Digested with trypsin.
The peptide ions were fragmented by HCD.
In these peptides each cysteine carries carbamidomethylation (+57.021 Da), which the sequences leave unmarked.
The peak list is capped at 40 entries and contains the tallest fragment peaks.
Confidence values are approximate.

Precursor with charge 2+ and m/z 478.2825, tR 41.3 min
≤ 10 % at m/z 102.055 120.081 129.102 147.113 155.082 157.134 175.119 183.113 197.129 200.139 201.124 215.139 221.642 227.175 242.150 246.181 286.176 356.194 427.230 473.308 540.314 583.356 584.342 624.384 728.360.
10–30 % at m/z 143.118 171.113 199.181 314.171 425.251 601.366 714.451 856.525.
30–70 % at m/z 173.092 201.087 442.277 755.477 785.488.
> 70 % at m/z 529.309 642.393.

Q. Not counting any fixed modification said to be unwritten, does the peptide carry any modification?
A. No, none.

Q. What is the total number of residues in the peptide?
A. 9 residues in total.

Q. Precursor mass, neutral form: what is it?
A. That works out to 954.550 Da: (m/z − 1.00728) × 2.

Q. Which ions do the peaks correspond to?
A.
y1 175.119
y4 442.277
y4++ 221.642
y5 529.309
y6 642.393
y7 755.477
b2 201.087
b3 314.171
y4-NH3 425.251
y6-H2O 624.384
a2 173.092
a3 286.176
LS-H2O internal 183.113
IL-CO internal 199.181
LS internal 201.124
IL internal 227.175
Imm-E 102.055

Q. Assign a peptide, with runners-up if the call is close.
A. AEILSPLGR, probability 99%
Probable second peptide in the scan: VAALQNLVK, 2+, precursor 478.30. Ions: y1 147.113, b2 171.113, b3 242.150, y2 246.181, y4 473.308, y5 601.366, y6 714.451, y7 785.488, y8 856.525